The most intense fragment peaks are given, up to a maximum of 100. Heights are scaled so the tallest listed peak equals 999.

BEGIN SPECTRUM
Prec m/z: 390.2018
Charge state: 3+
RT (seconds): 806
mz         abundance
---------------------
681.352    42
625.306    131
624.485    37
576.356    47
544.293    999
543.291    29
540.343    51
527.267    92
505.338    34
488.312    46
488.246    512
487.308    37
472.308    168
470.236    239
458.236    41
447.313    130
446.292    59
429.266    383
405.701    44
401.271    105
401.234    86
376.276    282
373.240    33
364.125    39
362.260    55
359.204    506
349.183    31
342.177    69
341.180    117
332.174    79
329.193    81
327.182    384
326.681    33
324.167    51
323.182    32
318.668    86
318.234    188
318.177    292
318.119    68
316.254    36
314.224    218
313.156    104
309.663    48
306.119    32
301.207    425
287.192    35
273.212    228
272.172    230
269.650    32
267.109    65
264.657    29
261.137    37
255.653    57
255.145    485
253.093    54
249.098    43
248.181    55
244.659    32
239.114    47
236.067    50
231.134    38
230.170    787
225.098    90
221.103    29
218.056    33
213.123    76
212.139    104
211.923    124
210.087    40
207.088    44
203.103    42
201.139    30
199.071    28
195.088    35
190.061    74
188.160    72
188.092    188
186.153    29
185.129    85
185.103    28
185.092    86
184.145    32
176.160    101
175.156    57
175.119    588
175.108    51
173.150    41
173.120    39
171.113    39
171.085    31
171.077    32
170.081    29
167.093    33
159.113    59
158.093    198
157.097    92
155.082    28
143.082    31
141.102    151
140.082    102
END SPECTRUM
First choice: [TMT6plex]-AQDHESPR [very strong]
Mods: a TMT 6/10/11-plex tag on the N-terminus | Elemental formula: C45[13C]4H78N15[15N]O17 | Theoretical neutral mass: 1167.5835 Da | Precursor mass error: +0.0 ppm | Share of listed intensity explained: 58% | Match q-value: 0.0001 | Neutral mass: 1167.584 Da
Assigned peaks: [(157.097, "internal-SP-CO"), (158.093, "y1-NH3"), (175.119, "y1"), (185.092, "internal-SP"), (225.098, "internal-DH-CO"), (230.170, "tag ion"), (239.114, "internal-HE-CO"), (249.098, "internal-HE-H2O"), (253.093, "internal-DH"), (255.145, "y2-NH3"), (267.109, "internal-HE"), (272.172, "y2"), (273.212, "a1"), (301.207, "b1"), (313.156, "y5(2+)"), (332.174, "b4-H2O(2+)"), (341.180, "b4(2+)"), (342.177, "y3-NH3"), (359.204, "y3"), (401.271, "a2"), (405.701, "b5(2+)"), (429.266, "b2"), (470.236, "y4-H2O"), (488.246, "y4"), (527.267, "b3-NH3"), (544.293, "b3"), (625.306, "y5"), (681.352, "b4")]

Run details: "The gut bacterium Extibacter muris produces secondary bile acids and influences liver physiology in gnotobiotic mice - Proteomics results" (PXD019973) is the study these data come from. Sample: Mus musculus. The sample: material: liver. Proteins were proteolysed with trypsin. The spectra were recorded on Q Exactive HF.